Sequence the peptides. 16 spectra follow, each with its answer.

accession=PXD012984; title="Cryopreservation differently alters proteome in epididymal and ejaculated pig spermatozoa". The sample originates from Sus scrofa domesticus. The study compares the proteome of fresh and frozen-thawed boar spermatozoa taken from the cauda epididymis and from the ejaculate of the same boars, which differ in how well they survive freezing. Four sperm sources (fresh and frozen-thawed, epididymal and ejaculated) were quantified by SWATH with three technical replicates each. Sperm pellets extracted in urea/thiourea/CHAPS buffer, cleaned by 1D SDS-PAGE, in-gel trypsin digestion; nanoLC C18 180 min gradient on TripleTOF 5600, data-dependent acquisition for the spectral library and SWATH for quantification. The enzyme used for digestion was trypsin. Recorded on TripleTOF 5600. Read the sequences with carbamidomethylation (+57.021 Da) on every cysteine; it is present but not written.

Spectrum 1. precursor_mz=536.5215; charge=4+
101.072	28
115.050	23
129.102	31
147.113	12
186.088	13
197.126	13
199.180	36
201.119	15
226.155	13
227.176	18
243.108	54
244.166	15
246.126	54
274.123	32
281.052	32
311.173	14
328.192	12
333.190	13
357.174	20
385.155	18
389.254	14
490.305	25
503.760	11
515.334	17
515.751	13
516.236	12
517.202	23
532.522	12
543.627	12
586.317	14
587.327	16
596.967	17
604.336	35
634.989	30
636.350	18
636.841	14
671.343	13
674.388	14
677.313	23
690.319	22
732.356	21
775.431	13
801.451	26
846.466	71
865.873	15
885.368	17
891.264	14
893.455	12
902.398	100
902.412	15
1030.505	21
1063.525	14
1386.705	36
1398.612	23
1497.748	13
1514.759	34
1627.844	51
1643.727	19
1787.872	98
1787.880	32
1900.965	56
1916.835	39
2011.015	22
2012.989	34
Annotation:
- 147.113: y1
- 333.190: y2
- 690.319: y5
- 902.398: y7
- 1030.505: y8
- 515.751: y8^2
- 636.350: y10^2
- 1386.705: y11
- 1514.759: y12
- 1627.844: y13
- 1787.872: y14
- 1900.965: y15
- 115.050: b2
- 243.108: b3
- 129.102: y1-H2O
- 885.368: y7-NH3
- 1497.748: y12-NH3
- 2011.015: y16-H2O
- 357.174: internal LQD
- 101.072: imm(Q)
Suggested sequence: GGQICLQDIKKPDQDNWK (confident)
Matched intensity: 42%; Bond coverage: 12 of 17; Observed mass: 2142.057 Da; Stretches of unproven order: I9-K10, P12-D13, Q14-N16

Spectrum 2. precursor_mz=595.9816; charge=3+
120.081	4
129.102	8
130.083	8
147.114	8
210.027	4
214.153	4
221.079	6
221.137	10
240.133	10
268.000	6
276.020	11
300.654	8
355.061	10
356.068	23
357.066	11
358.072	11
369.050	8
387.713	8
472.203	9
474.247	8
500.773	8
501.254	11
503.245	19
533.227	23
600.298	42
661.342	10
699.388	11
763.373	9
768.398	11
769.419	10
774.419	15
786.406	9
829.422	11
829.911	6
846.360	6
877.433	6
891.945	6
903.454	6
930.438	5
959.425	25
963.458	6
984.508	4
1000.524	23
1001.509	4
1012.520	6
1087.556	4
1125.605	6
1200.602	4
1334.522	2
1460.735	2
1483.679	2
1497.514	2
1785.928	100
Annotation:
- 147.114: y1
- 661.342: y5
- 774.419: y6
- 387.713: y6^2
- 903.454: y7
- 1000.524: y8
- 1087.556: y9
- 829.422: y14^2
- 699.388: b6
- 786.406: b7
- 1012.520: b9
- 1125.605: b10
- 129.102: y1-H2O
- 768.398: b7-H2O
- 1785.928: p
Suggested sequence: KPTMQLSPEIKPCEK (confident)
Matched intensity: 40%; Bond coverage: 7 of 14; Observed mass: 1784.923 Da; Stretches of unproven order: P2-L6, K11-E14

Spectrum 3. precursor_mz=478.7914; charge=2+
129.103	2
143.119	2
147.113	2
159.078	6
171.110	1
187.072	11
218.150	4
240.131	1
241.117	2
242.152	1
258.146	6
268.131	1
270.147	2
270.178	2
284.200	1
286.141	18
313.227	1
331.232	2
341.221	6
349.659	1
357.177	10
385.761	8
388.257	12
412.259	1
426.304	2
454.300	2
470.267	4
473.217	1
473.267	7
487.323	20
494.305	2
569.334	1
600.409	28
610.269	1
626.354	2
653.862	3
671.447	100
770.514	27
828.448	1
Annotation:
- 147.113: y1
- 218.150: y2
- 331.232: y3
- 388.257: y4
- 487.323: y5
- 600.409: y6
- 671.447: y7
- 770.514: y8
- 385.761: y8^2
- 187.072: b2
- 286.141: b3
- 357.177: b4
- 470.267: b5
- 569.334: b6
- 626.354: b7
- 129.103: y1-H2O
- 313.227: y3-H2O
- 268.131: b3-H2O
- 159.078: a2
- 258.146: a3
- 242.152: internal AVA
- 284.200: internal VAI
- 341.221: internal AIVG
Suggested sequence: DAVAIVGIAK (confident)
Matched intensity: 90%; Bond coverage: 8 of 9; Observed mass: 955.568 Da; Stretches of unproven order: D1-A2

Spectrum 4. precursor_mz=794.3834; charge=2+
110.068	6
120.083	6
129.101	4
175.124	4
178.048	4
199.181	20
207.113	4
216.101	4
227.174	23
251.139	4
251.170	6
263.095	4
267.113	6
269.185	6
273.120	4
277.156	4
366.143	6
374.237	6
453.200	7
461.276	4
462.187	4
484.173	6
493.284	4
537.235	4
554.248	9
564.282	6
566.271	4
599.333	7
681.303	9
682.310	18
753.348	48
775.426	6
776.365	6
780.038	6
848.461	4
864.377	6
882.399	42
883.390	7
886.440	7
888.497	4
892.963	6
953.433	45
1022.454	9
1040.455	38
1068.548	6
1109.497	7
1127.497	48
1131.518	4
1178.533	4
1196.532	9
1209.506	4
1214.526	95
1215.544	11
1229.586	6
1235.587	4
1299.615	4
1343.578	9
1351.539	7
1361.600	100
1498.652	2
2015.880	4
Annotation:
- 554.248: y4
- 682.310: y5
- 753.348: y6
- 882.399: y7
- 953.433: y8
- 1040.455: y9
- 1127.497: y10
- 1214.526: y11
- 1361.600: y12
- 681.303: y12^2
- 227.174: b2
- 374.237: b3
- 461.276: b4
- 273.120: y2-NH3
- 537.235: y4-NH3
- 864.377: y7-H2O
- 1022.454: y9-H2O
- 1109.497: y10-H2O
- 1196.532: y11-H2O
- 1343.578: y12-H2O
- 199.181: a2
- 120.083: imm(F)
Suggested sequence: LIFSSSAEAQTYDR (confident)
Matched intensity: 74%; Bond coverage: 9 of 13; Observed mass: 1586.752 Da; Stretches of unproven order: T11-R14

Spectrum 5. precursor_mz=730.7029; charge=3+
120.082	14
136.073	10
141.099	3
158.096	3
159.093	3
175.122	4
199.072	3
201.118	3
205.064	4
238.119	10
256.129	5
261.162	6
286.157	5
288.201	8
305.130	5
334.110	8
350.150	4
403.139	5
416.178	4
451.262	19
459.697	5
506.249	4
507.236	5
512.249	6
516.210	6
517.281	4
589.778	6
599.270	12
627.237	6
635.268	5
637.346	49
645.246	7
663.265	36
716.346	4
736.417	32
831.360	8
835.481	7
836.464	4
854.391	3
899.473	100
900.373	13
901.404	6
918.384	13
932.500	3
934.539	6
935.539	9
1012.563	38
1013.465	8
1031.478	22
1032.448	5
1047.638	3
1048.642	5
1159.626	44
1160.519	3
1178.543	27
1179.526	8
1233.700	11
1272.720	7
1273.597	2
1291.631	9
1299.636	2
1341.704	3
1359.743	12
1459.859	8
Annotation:
- 175.122: y1
- 288.201: y2
- 451.262: y3
- 637.346: y4
- 736.417: y5
- 899.473: y6
- 1012.563: y7
- 1159.626: y8
- 1272.720: y9
- 1359.743: y10
- 205.064: b2
- 334.110: b3
- 663.265: b6
- 831.360: b8
- 918.384: b9
- 1031.478: b10
- 1178.543: b11
- 1291.631: b12
- 516.210: b5-H2O
- 599.270: b6-CH4SO
- 645.246: b6-H2O
- 854.391: b9-CH4SO
- 900.373: b9-H2O
- 1013.465: b10-H2O
- 1160.519: b11-H2O
- 1273.597: b12-H2O
- 635.268: a6
- 238.119: internal PAS-H2O
- 256.129: internal PAS
- 261.162: internal LF
- 286.157: internal VW
- 350.150: internal WY
- 120.082: imm(F)
- 136.073: imm(Y)
- 159.093: imm(W)
Suggested sequence: M[Oxidation]GESLEPASLFIYVWYIR (confident)
Matched intensity: 80%; Bond coverage: 13 of 17; Observed mass: 2189.087 Da; Stretches of unproven order: M1-G2, S4-E6, P7-A8

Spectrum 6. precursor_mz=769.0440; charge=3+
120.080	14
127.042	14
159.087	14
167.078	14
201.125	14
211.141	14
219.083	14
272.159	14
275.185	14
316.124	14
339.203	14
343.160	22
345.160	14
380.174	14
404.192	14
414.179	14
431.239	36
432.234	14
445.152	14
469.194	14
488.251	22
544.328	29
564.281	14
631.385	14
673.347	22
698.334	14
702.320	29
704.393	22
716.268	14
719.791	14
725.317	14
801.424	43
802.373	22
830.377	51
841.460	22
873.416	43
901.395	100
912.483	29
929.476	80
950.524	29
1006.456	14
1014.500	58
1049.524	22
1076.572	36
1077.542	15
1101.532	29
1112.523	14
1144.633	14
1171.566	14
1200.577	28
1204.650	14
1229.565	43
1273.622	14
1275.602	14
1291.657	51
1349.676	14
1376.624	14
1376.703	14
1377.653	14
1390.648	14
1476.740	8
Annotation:
- 431.239: y3
- 544.328: y4
- 801.424: y6
- 929.476: y7
- 1076.572: y8
- 1291.657: y10
- 702.320: b6
- 830.377: b7
- 901.395: b8
- 1014.500: b9
- 1101.532: b10
- 1229.565: b11
- 1376.624: b12
- 1273.622: y10-H2O
- 802.373: a7
- 873.416: a8
- 201.125: internal IS
- 120.080: imm(F)
Suggested sequence: SREEAEQAISQFQQEIQQR (confident)
Matched intensity: 50%; Bond coverage: 10 of 18; Observed mass: 2304.110 Da; Stretches of unproven order: S1-E6, Q14-E15, Q17-R19

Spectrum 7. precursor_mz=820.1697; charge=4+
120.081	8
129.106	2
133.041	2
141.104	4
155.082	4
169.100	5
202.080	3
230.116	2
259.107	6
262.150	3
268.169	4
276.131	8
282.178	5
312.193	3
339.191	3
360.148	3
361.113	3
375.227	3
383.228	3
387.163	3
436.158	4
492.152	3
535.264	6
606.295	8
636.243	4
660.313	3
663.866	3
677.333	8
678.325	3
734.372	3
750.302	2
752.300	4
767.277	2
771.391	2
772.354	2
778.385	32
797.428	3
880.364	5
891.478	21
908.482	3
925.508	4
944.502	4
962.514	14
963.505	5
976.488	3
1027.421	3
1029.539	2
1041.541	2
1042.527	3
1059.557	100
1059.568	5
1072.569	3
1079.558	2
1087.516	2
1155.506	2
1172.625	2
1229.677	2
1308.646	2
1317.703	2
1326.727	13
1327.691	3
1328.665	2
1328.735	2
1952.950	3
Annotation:
- 262.150: y2
- 535.264: y4
- 606.295: y5
- 677.333: y6
- 778.385: y7
- 891.478: y8
- 962.514: y9
- 1059.557: y10
- 1172.625: y11
- 1229.677: y12
- 1326.727: y13
- 663.866: y13^2
- 276.131: b2
- 436.158: b3
- 636.243: b5
- 767.277: b6
- 880.364: b7
- 1027.421: b8
- 976.488: b17^2
- 660.313: y6-NH3
- 944.502: y9-H2O
- 1041.541: y10-H2O
- 1042.527: y10-NH3
- 259.107: b2-NH3
- 1327.691: b25-H2O^2
- 155.082: internal PG
- 202.080: internal SN
- 282.178: internal LPA
- 312.193: internal PTL
- 361.113: internal CAE
- 383.228: internal PALT
- 387.163: internal GSNQ
- 120.081: imm(F)
- 133.041: imm(C(cam))
Suggested sequence: FQCAEMLFKPTLVGSNQPGLPALTAACLSR (confident)
Matched intensity: 78%; Bond coverage: 17 of 29; Observed mass: 3276.650 Da; Stretches of unproven order: F1-Q2, A4-E5, K9-Q17, C27-L28, S29-R30

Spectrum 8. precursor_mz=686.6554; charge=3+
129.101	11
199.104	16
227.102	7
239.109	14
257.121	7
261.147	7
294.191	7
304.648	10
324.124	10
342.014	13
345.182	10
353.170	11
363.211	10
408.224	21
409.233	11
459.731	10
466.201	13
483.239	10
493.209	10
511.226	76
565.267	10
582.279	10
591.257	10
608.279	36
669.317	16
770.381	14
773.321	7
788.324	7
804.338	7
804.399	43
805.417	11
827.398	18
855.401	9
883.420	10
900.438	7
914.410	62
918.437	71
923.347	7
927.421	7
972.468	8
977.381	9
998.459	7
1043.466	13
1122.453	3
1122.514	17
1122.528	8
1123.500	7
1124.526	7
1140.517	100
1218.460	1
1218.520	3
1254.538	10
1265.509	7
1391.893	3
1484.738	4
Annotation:
- 582.279: y5
- 669.317: y6
- 770.381: y7
- 827.398: y8
- 914.410: y9
- 1043.466: y10
- 1140.517: y11
- 1254.538: y12
- 239.109: b2
- 511.226: b5
- 608.279: b6
- 304.648: b6^2
- 353.170: b7^2
- 804.399: b8
- 918.437: b9
- 459.731: b9^2
- 129.101: y1-H2O
- 345.182: y3-NH3
- 565.267: y5-NH3
- 1122.514: y11-H2O
- 1123.500: y11-NH3
- 493.209: b5-H2O
- 591.257: b6-NH3
- 900.438: b9-H2O
- 998.459: b10-NH3
- 227.102: internal PE
- 408.224: internal NPPV
Suggested sequence: THTGNPPVNPESGTSGYTNK (confident)
Matched intensity: 74%; Bond coverage: 12 of 19; Observed mass: 2056.944 Da; Stretches of unproven order: T1-H2, T3-N5, G16-K20

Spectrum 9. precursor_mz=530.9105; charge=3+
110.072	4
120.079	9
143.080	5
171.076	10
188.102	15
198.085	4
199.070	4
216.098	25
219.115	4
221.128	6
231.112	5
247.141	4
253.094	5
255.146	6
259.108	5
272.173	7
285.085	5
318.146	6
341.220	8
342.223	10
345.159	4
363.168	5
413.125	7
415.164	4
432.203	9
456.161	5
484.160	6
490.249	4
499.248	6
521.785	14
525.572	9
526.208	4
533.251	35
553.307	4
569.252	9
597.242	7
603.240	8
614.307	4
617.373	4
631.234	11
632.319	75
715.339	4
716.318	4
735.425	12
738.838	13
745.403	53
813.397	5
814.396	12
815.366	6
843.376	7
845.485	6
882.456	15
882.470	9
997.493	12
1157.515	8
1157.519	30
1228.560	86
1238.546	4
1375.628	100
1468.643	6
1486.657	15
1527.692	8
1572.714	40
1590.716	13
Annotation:
- 272.173: y2
- 432.203: y3
- 533.251: y4
- 632.319: y5
- 745.403: y6
- 882.456: y7
- 997.493: y8
- 499.248: y8^2
- 1157.519: y9
- 1228.560: y10
- 1375.628: y11
- 738.838: y12^2
- 216.098: b2
- 363.168: b3
- 255.146: y2-NH3
- 614.307: y5-H2O
- 198.085: b2-H2O
- 199.070: b2-NH3
- 345.159: b3-H2O
- 188.102: a2
- 1590.716: p
- 253.094: internal DH
- 413.125: internal CDH
- 484.160: internal ACDH
- 526.208: internal CDHI
- 110.072: imm(H)
- 120.079: imm(F)
Suggested sequence: NTFACDHIVTCPR (confident)
Matched intensity: 65%; Bond coverage: 11 of 12; Observed mass: 1589.710 Da; Stretches of unproven order: P12-R13

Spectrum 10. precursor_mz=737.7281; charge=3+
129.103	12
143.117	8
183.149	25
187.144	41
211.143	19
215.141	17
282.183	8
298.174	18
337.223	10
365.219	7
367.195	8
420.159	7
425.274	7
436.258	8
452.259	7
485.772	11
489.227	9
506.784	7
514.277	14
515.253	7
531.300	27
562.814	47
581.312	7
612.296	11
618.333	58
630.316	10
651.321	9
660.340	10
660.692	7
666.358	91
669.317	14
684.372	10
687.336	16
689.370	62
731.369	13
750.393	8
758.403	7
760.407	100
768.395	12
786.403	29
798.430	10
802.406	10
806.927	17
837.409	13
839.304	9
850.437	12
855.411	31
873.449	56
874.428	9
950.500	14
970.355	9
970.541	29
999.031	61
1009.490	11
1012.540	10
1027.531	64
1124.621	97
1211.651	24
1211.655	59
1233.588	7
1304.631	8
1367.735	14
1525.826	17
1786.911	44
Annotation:
- 531.300: y6
- 618.333: y7
- 689.370: y8
- 760.407: y9
- 970.541: y11
- 485.772: y11^2
- 1124.621: y13
- 562.814: y13^2
- 1211.651: y14
- 1367.735: y16
- 684.372: y16^2
- 1525.826: y18
- 806.927: y19^2
- 850.437: y20^2
- 1786.911: y21
- 950.500: y22^2
- 999.031: y23^2
- 215.141: b2
- 425.274: b4
- 187.144: a2
- 183.149: internal LP-CO
- 211.143: internal LP
- 282.183: internal PIA
- 298.174: internal PLS
- 365.219: internal PGPI
- 436.258: internal PGPIA
Suggested sequence: TLPLSSSGTGVSPGPIAASGGGGKR (confident)
Matched intensity: 55%; Bond coverage: 14 of 24; Observed mass: 2210.162 Da; Stretches of unproven order: T1-L2, G8-T9, G10-V11, P13-G14, P15-I16, G20-R25

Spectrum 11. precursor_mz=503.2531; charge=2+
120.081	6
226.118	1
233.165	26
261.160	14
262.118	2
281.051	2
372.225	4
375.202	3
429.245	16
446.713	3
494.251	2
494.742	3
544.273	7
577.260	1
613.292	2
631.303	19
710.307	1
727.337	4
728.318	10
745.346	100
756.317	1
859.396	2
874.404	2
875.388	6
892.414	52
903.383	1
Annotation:
- 372.225: y3
- 429.245: y4
- 544.273: y5
- 631.303: y6
- 745.346: y7
- 892.414: y8
- 446.713: y8^2
- 261.160: b2
- 375.202: b3
- 577.260: b5
- 859.396: b8
- 613.292: y6-H2O
- 727.337: y7-H2O
- 728.318: y7-NH3
- 874.404: y8-H2O
- 875.388: y8-NH3
- 233.165: a2
- 494.251: p-H2O^2
- 494.742: p-NH3^2
- 226.118: internal PQ
- 262.118: internal FN
- 120.081: imm(F)
Suggested sequence: IFNSDGPQK (confident)
Matched intensity: 98%; Bond coverage: 7 of 8; Observed mass: 1004.492 Da; Stretches of unproven order: P7-Q8

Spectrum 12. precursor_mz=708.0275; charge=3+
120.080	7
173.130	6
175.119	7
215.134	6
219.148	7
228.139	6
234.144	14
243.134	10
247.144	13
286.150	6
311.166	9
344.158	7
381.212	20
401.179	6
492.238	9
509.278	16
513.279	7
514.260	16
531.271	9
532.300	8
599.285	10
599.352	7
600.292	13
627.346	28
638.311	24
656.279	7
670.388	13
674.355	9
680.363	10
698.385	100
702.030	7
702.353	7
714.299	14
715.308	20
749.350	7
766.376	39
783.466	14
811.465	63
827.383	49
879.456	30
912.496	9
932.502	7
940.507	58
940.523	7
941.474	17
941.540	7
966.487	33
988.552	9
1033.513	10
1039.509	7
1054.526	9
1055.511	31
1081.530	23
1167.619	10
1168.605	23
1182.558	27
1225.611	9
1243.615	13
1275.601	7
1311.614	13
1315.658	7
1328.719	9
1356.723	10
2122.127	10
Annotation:
- 234.144: y2
- 381.212: y3
- 509.278: y4
- 638.311: y5
- 766.376: y6
- 879.456: y7
- 966.487: y8
- 1081.530: y9
- 1182.558: y10
- 1311.614: y11
- 286.150: b2
- 401.179: b3
- 514.260: b4
- 627.346: b5
- 698.385: b6
- 811.465: b7
- 940.507: b8
- 1243.615: b11
- 1356.723: b12
- 492.238: y4-NH3
- 749.350: y6-NH3
- 680.363: b6-H2O
- 1225.611: b11-H2O
- 599.352: a5
- 670.388: a6
- 783.466: a7
- 702.030: p-H2O^3
- 702.353: p-NH3^3
- 243.134: internal LE
- 120.080: imm(F)
Suggested sequence: ERDILALETDSLQEQFSK (confident)
Matched intensity: 62%; Bond coverage: 15 of 17; Observed mass: 2121.061 Da; Stretches of unproven order: E1-R2, S17-K18

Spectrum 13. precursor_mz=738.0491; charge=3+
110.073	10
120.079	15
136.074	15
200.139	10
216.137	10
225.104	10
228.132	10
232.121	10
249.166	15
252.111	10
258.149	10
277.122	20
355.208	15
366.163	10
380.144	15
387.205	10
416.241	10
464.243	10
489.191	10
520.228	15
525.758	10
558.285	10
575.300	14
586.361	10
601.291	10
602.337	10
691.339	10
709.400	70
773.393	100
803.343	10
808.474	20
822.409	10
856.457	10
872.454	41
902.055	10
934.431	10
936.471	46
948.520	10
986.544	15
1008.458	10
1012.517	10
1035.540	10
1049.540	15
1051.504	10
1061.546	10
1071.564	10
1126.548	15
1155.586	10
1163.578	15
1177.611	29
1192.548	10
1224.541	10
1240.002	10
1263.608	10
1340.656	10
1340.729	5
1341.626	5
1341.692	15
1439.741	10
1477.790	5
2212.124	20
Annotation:
- 773.393: y6
- 387.205: y6^2
- 872.454: y7
- 1035.540: y8
- 1163.578: y9
- 216.137: b2
- 936.471: b8
- 1049.540: b9
- 1177.611: b10
- 1340.656: b11
- 1439.741: b12
- 709.400: y6-CH4SO
- 691.339: b6-NH3
- 2212.124: p
- 380.144: internal SEY
- 136.074: imm(Y)
Suggested sequence: SKLSEYLDIQYVPPEM[Oxidation]RK (fairly confident)
Matched intensity: 46%; Bond coverage: 6 of 17; Observed mass: 2211.125 Da; Stretches of unproven order: S1-K2, L3-D8, P13-K18

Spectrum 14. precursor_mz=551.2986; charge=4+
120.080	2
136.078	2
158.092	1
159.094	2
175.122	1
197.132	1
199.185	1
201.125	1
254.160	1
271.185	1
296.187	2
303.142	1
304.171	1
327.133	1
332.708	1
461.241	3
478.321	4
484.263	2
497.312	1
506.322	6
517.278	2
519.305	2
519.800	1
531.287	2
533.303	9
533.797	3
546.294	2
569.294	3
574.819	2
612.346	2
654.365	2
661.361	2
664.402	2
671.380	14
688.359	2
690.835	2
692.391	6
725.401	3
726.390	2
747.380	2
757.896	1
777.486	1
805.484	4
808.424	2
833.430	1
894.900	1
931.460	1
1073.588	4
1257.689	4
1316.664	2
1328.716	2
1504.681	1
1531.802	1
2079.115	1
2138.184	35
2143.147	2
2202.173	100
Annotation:
- 175.122: y1
- 461.241: y4
- 671.380: y6
- 569.294: y9^2
- 690.835: y11^2
- 747.380: y12^2
- 533.303: b8^2
- 688.359: b10^2
- 1531.802: b11
- 158.092: y1-NH3
- 654.365: y6-NH3
- 1073.588: y9-CH4SO
- 1316.664: y11-CH4SO
- 296.187: b2-NH3
- 506.322: b4-NH3
- 692.391: b5-NH3
- 805.484: b6-NH3
- 757.896: b11-NH3^2
- 2202.173: p
- 136.078: imm(Y)
- 159.094: imm(W)
Suggested sequence: RRPLWLQDM[Oxidation]YRPLNATR (fairly confident)
Matched intensity: 64%; Bond coverage: 7 of 16; Observed mass: 2201.165 Da; Stretches of unproven order: R1-W5, Q7-D8, M9-Y10, P12-L13, N14-T16

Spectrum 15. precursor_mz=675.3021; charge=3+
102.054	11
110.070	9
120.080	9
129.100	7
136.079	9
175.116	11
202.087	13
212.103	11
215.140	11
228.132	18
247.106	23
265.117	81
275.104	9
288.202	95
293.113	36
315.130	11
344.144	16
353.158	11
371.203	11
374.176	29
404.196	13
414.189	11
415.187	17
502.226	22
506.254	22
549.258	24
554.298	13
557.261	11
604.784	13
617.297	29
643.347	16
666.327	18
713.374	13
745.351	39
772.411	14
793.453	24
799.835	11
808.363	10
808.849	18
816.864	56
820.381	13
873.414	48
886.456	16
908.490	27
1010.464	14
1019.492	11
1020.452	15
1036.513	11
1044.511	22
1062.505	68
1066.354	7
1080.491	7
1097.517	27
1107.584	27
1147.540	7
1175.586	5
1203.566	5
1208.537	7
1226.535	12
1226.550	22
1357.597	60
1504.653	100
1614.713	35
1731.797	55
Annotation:
- 175.116: y1
- 404.196: y3
- 617.297: y5
- 745.351: y6
- 873.414: y7
- 1010.464: y8
- 1097.517: y9
- 549.258: y9^2
- 1226.550: y10
- 1357.597: y11
- 1504.653: y12
- 816.864: y13^2
- 1731.797: y14
- 293.113: b2
- 1080.491: y9-NH3
- 1208.537: y10-H2O
- 604.784: y10-H2O^2
- 1614.713: y13-H2O
- 808.363: y13-NH3^2
- 275.104: b2-H2O
- 374.176: b3-H2O
- 502.226: b4-H2O
- 102.054: a1
- 265.117: a2
- 228.132: internal VQ
- 353.158: internal SHQ
- 110.070: imm(H)
- 120.080: imm(F)
Suggested sequence: EYVQFMESHQQNVNDR (confident)
Matched intensity: 56%; Bond coverage: 12 of 15; Observed mass: 2022.884 Da; Stretches of unproven order: E1-Y2, N12-V13, N14-D15

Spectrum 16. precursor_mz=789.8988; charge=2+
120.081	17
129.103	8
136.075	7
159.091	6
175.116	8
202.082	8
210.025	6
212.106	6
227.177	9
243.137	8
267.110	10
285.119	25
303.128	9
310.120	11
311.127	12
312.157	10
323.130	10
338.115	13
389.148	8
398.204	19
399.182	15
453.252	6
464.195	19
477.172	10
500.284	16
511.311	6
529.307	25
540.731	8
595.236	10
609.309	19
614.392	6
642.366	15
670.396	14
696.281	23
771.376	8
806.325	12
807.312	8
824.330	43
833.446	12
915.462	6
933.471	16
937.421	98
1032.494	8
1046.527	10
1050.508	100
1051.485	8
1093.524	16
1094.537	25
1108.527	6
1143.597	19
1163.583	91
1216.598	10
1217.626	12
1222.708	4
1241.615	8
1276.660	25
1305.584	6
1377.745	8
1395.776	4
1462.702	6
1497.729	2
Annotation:
- 175.116: y1
- 464.195: y3
- 595.236: y4
- 696.281: y5
- 824.330: y6
- 937.421: y7
- 1050.508: y8
- 1163.583: y9
- 1276.660: y10
- 1377.745: y11
- 202.082: b2
- 303.128: b3
- 529.307: b5
- 806.325: y6-H2O
- 807.312: y6-NH3
- 1032.494: y8-H2O
- 285.119: b3-H2O
- 398.204: b4-H2O
- 399.182: b4-NH3
- 227.177: internal LL
Suggested sequence: NSTLLLIQTMCER (confident)
Matched intensity: 58%; Bond coverage: 10 of 12; Observed mass: 1577.783 Da; Stretches of unproven order: N1-S2, C11-E12